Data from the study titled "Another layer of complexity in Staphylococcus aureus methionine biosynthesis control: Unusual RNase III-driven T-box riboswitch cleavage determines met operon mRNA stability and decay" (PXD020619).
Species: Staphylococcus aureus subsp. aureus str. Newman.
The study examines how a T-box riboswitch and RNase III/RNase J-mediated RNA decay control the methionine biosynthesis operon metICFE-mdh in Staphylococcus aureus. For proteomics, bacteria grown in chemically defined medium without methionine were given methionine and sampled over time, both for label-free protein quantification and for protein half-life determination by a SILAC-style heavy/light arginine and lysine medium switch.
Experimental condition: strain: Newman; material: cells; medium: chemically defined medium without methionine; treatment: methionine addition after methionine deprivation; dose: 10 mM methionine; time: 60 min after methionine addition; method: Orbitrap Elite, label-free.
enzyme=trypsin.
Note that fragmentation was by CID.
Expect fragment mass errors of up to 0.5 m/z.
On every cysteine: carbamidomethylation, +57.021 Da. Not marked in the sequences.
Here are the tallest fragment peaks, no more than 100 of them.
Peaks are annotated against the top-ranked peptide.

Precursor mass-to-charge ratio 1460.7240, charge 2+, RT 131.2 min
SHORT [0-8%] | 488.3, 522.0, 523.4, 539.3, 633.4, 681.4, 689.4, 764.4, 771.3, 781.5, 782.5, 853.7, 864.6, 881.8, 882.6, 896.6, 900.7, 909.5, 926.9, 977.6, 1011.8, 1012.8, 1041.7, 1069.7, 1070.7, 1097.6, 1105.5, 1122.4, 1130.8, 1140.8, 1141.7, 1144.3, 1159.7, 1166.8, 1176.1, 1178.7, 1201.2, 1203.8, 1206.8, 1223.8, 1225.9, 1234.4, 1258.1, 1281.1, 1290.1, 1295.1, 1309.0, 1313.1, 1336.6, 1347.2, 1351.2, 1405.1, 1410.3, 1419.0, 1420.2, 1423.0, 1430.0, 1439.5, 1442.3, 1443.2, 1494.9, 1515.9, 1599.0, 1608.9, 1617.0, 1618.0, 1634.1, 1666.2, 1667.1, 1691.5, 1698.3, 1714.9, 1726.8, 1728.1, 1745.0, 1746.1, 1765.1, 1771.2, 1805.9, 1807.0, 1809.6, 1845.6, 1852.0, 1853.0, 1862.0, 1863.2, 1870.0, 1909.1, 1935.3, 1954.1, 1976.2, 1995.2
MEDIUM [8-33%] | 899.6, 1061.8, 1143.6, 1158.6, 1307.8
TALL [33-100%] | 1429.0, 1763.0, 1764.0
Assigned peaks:
ion	m/z
y6	689.4
b7-H2O	781.5
y8	899.6
y8 13C	900.7
y9	1012.8
b9-H2O	1041.7
y19(2+)	1061.8
y10	1069.7
y10 13C	1070.7
b10	1158.6
b10 13C	1159.7
y21(2+)	1178.7
y11	1206.8
y12	1307.8
y13	1423.0
y14	1608.9
y16-H2O	1745.0
y16-H2O 13C	1746.1
y16	1763.0
y16 13C	1764.0
b16	1852.0
b16 13C	1853.0
y17	1862.0
Candidate: TMQGFYAPYVPGWDTHGLPIEQALTK
Assignment confidence: near certain
Alternative assignments: none in contention
Formula: C136H198N32O38S
Precursor mass error: +2.4 ppm
Intensity explained: 48%
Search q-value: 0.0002
Protein match: Isoleucine--tRNA ligase (ileS, A6QG93)
Position in protein: 82-107
Organism: Staphylococcus aureus